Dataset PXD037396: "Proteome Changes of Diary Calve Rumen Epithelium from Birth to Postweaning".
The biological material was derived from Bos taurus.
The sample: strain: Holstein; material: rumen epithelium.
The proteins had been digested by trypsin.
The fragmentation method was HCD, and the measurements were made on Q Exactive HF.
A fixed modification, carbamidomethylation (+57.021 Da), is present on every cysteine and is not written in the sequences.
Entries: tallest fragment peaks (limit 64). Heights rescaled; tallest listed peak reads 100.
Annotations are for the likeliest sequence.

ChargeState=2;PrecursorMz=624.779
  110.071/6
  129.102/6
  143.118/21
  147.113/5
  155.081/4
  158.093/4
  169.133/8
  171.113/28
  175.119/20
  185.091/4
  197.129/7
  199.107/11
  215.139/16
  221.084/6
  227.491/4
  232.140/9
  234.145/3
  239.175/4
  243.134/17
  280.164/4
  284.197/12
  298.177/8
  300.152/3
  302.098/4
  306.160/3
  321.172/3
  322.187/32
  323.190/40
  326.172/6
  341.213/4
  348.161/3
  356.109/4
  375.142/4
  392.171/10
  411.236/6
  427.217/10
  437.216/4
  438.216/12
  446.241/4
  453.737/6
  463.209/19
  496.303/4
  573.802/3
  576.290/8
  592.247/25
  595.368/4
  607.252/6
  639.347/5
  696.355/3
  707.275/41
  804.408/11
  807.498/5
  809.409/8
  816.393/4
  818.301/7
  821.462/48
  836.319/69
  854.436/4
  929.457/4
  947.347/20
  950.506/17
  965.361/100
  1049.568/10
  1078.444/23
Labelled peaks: y_1 = 175.119; y_2 = 232.140; y_3 = 392.171; y_4 = 463.209; y_5 = 592.247; y_6 = 707.275; y_7 = 836.319; y_8 = 965.361; y_9 = 1078.444; b_2 = 171.113; b_3 = 284.197; y_1-NH3 = 158.093; y_3-NH3 = 375.142; y_7-H2O = 818.301; y_8-H2O = 947.347; a_2 = 143.118; internal IE-CO = 215.139; internal IE = 243.134
Top hit: GLIEEDEACGR (confident, 99%)
Modifications: only the fixed ones | Chemical formula: C49H81N15O21S | Calculated monoisotopic mass: 1247.5452 Da | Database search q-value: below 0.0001 | Protein's organism: Bos taurus | Stretches of unproven order: G1-L2
Probably co-isolated: TPVEPEVAIHR, charge 2, m/z 624.34; its peaks: b_2 = 199.107; b_3 = 298.177; b_4 = 427.217; y_5 = 595.368; y_7 = 821.462; y_8 = 950.506; y_9 = 1049.568